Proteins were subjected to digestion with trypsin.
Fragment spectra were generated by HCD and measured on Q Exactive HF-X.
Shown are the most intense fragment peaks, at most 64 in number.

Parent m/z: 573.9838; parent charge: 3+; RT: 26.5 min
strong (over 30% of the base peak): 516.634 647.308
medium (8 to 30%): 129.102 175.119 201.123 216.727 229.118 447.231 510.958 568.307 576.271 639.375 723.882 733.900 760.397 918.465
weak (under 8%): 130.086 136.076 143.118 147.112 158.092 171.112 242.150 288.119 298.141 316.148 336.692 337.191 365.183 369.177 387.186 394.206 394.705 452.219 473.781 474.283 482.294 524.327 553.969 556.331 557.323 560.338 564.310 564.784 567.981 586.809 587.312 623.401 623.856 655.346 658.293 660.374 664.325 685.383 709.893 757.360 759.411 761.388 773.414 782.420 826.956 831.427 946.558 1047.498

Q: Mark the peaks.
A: {"175.119": "y1", "524.327": "y4", "623.401": "y5", "482.294": "y8++", "560.338": "y10++", "639.375": "y12++", "516.634": "y14+++", "658.293": "b7", "757.360": "b8", "655.346": "b13++", "723.882": "b14++", "773.414": "b15++", "158.092": "y1-NH3", "946.558": "y8-NH3", "473.781": "y8-NH3++", "567.981": "precursor-H2O+++", "568.307": "precursor-NH3+++", "474.283": "y8-NH3++ 13C"}

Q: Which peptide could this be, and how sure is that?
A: GDNRSAGVPSRVIHVR
P(correct): 99%